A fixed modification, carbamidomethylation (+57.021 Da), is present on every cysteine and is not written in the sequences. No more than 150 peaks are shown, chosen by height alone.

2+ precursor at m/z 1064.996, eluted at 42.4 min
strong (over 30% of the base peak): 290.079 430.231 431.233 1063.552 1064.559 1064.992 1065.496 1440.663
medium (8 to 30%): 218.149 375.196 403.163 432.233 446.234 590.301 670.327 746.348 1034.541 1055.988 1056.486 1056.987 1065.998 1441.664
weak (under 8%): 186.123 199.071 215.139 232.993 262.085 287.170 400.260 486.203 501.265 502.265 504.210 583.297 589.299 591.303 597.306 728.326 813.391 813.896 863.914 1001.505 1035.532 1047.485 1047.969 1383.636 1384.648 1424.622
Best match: CELTGKGPMTGNNVSHANNK
Match probability: 90%
Close rivals: none
Molecular formula: C85H141N29O31S2; Bond coverage: 9 of 19; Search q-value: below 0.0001; From protein: Large ribosomal subunit protein bL28 (rpmB, Q5LUS9); Protein positions: 5-24; Protein's organism: Ruegeria pomeroyi; Order taken from the database: C1-E2, G5-K6, P8-V14, N18-K20
Identified fragments: 1065.50 precursor^2 13C | 1064.99 precursor^2 | 1440.66 y14 | 290.08 b2 | 1441.66 y14 13C | 1056.49 precursor-H2O^2 13C | 1056.99 precursor-H2O^2 13C2 | 446.23 y4 | 1066.00 precursor^2 13C2 | 403.16 b3 | 670.33 y6 | 1055.99 precursor-H2O^2 | 746.35 b7 | 375.20 y3 | 1383.64 y13 | 287.17 internal TGK | 504.21 b4 | 1384.65 y13 13C | 813.39 y16^2 | 583.30 y5 | 863.91 y17^2 | 262.09 a2 | 813.90 y16^2 13C | 186.12 internal GK | 486.20 b4-H2O | 215.14 internal LT

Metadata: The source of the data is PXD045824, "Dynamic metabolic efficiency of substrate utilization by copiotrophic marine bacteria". Species in the dataset: Alteromonas macleodii and Ruegeria pomeroyi DSS-3. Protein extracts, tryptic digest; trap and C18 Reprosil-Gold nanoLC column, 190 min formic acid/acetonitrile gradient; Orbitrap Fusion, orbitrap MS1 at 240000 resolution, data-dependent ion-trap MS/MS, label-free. Sample details: strain: DSS-3; material: cells; medium: acetate. For digestion, trypsin was used. The instrument used was Orbitrap Fusion.